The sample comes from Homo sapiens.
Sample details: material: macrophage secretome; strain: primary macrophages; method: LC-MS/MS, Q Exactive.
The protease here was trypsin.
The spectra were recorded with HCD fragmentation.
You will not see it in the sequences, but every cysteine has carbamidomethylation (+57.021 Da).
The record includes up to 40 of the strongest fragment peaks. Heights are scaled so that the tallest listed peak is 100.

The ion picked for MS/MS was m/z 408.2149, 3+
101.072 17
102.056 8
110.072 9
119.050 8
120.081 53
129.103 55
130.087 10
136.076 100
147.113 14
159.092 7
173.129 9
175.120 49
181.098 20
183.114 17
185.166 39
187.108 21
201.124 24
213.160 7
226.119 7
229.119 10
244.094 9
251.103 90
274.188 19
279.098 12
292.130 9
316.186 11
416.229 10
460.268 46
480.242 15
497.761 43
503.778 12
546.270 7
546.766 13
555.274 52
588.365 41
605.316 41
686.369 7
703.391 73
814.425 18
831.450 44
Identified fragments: 101.07 -> imm Q, 136.08 -> imm Y, 159.09 -> imm W, 175.12 -> y1, 201.12 -> a2, 229.12 -> b2, 244.09 -> internal-QD, 251.10 -> internal-DY-CO, 274.19 -> y2, 279.10 -> internal-DY, 292.13 -> internal-YQ, 416.23 -> y6^2+, 460.27 -> y3, 497.76 -> y7^2+, 546.27 -> y8-H2O^2+, 546.77 -> y8-NH3^2+, 555.27 -> y8^2+, 588.37 -> y4, 686.37 -> y5-NH3, 703.39 -> y5, 814.43 -> y6-NH3, 831.45 -> y6
Sequence: LDYQDKWVR - confident, 99%
Modifications: none
Elemental formula: C56H83N15O16
Precursor error: +7.1 ppm
Intensity explained: 66%
Backbone bonds with an ion: 8 of 8
Protein match: Lysosomal alpha-mannosidase (MAN2B1, O00754)
Residues: 221-229
Taxon: Homo sapiens